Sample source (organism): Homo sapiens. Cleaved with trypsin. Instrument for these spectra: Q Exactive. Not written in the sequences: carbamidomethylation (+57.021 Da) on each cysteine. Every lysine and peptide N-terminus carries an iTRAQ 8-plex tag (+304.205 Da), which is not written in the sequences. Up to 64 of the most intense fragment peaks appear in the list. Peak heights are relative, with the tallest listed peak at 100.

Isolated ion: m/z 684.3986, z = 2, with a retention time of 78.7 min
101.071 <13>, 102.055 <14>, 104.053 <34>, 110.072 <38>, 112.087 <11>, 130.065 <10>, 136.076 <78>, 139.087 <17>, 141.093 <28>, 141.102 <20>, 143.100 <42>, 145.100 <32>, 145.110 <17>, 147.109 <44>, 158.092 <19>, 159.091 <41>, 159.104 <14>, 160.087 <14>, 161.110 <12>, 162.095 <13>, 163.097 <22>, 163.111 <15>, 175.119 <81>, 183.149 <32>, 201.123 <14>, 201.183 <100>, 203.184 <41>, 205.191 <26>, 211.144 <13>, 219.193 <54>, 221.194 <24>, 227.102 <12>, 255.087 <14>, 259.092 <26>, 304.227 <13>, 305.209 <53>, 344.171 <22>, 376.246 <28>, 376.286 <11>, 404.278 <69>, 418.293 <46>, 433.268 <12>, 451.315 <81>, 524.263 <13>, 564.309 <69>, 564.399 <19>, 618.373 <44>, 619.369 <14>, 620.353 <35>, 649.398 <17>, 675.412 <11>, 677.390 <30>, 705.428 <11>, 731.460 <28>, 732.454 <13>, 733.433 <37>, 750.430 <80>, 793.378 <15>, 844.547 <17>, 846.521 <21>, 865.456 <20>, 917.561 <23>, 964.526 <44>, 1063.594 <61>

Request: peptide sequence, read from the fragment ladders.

The precursor's neutral mass is 1366.783 Da, given m/z 684.3986 and charge 2+.

y series (read from the C-terminus; start 19.018, water plus a proton):
y1 175.119: +156.101 = R
y3 524.263: +349.144 = a mass that would fit W + Y
y5 750.430: +226.167 = a mass that would fit L/I + L/I
y6 865.456: +115.026 = D
y7 964.526: +99.070 = V
MH+ - last y ion: 403.26 = V with the terminal +304.21

b-ion ladder, read starting at the N-terminus, from a single proton (1.007):
b1 404.278: +403.271 = V with the terminal +304.21
b3 618.373: +214.095 = a mass that would fit D + V
b4 731.460: +113.087 = L/I
b5 844.547: +113.087 = L/I
(MH+ - H2O) less the final b ion: 505.23 = a gap (residues unknown)

These steps get as far as VVDLL(349.144 Da)R, leaving the gaps open. L = Leu or Ile.

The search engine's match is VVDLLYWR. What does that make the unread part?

YW weighs 349.143, for the gap of 349.144.
Its calculated mass is 1366.792 Da, and the precursor gives 1366.783.

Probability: 99%
Assigned peaks: 112.087 imm(R-NH3); 136.076 imm(Y); 158.092 y1-NH3; 159.091 imm(W); 175.119 y1; 344.171 y2-NH3; 376.286 a1; 404.278 b1; 524.263 y3; 618.373 b3; 731.460 b4; 750.430 y5; 844.547 b5; 865.456 y6; 964.526 y7